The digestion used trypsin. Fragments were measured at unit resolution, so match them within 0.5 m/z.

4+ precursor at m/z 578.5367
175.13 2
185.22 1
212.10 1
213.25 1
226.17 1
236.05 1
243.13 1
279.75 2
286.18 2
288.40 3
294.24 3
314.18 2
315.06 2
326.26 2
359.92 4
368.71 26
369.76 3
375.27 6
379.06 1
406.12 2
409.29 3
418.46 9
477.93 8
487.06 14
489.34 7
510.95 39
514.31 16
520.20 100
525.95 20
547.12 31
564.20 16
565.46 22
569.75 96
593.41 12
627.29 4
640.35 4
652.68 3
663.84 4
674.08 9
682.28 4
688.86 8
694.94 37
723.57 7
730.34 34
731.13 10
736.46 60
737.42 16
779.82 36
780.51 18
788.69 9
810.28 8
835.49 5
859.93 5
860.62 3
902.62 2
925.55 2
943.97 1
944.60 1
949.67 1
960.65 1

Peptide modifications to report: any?
Yes. Mods: carbamidomethylation on C15.

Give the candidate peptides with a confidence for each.
QTPAHHTDKFAELVC(+57.02)SNSLR - 99%

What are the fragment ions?
288.40 = y(2) | 368.71 = y(6)++ | 375.27 = y(3) | 418.46 = y(7)++ | 489.34 = y(4) | 525.95 = b(14)+++ | 593.41 = y(15)+++ | 682.28 = b(12)++ | 694.94 = y(18)+++ | 730.34 = b(13)-H2O++ or b(13)-NH3++ | 736.46 = y(6) | 737.42 = y(6) isotope | 788.69 = b(14)++ | 835.49 = y(7)

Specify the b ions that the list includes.
b12 and b14.